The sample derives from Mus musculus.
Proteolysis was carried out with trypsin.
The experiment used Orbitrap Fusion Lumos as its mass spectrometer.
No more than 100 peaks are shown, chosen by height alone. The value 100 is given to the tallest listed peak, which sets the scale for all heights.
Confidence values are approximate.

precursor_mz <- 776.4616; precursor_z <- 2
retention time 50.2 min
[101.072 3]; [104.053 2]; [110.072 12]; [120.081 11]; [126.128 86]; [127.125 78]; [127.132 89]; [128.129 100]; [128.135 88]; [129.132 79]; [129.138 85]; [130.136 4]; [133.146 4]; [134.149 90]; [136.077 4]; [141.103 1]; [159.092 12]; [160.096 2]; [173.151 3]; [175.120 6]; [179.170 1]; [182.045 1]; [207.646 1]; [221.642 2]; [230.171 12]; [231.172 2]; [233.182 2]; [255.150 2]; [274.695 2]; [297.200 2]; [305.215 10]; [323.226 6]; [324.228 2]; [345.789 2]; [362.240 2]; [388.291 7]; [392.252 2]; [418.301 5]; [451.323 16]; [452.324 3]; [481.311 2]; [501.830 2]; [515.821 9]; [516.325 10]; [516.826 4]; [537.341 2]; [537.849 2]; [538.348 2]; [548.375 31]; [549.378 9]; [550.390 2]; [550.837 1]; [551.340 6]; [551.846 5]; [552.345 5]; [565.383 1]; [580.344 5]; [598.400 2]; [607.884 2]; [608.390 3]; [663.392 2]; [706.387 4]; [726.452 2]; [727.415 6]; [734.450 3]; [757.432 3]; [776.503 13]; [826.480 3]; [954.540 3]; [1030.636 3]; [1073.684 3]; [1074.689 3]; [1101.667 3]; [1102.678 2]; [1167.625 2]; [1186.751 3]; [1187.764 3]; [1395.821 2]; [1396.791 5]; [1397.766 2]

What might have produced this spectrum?
(+304.21)-GFAFVQFK(+304.21) 0.90

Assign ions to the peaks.
imm. Q 101.072, imm. F 120.081, reporter 126.128, reporter 127.125, reporter 127.132, reporter 128.129, reporter 128.135, reporter 129.132, reporter 129.138, reporter 130.136, reporter 133.146, reporter 134.149, whole tag 305.215, b1 362.240, y1 451.323, y1+i 452.324, a2 481.311, b3 580.344, y2 598.400, y3 726.452, b4 727.415, b5 826.480, b6 954.540

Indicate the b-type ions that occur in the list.
b1, b3, b4, b5 and b6.